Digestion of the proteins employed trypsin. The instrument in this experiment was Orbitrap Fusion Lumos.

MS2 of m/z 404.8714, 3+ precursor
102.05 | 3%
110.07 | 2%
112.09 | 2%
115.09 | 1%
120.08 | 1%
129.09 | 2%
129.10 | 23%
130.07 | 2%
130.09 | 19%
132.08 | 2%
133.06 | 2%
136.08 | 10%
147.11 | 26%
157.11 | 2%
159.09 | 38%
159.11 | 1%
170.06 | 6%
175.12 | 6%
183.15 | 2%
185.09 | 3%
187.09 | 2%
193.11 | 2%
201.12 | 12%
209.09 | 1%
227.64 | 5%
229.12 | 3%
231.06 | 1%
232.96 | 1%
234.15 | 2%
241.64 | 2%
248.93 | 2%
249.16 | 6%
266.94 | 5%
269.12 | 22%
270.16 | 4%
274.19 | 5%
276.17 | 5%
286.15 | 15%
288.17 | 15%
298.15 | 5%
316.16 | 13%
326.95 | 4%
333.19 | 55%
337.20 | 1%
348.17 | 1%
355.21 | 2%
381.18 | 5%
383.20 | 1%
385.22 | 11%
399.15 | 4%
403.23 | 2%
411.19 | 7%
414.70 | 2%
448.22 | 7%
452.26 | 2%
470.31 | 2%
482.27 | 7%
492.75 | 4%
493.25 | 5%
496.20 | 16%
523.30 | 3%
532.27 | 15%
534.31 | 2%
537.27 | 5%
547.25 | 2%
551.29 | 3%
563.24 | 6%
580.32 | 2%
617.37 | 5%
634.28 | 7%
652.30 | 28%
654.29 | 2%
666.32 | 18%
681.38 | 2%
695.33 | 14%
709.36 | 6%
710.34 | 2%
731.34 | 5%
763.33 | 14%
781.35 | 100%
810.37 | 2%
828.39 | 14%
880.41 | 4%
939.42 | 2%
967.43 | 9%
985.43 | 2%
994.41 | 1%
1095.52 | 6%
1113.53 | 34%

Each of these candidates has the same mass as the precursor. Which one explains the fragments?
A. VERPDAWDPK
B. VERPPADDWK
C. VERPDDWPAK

Result: B, VERPPADDWK.

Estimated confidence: firm, 99%
Labelled peaks: immonium E = 102.05 | immonium R-NH3 = 112.09 | y1-H2O = 129.10 | y1-NH3 = 130.09 | y1 = 147.11 | immonium W = 159.09 | b3++ = 193.11 | a2 = 201.12 | b2 = 229.12 | b4++ = 241.64 | y2-NH3 = 316.16 | y2 = 333.19 | int(PPAD) = 381.18 | b7++ = 383.20 | b3 = 385.22 | int(PADD) = 399.15 | y7++ = 414.70 | y3 = 448.22 | b4 = 482.27 | y8++ = 492.75 | int(PPADD) = 496.20 | y4 = 563.24 | y5 = 634.28 | y6 = 731.34 | y7-H2O = 810.37 | y7 = 828.39 | b8 = 880.41 | y9-H2O = 1095.52 | y9 = 1113.53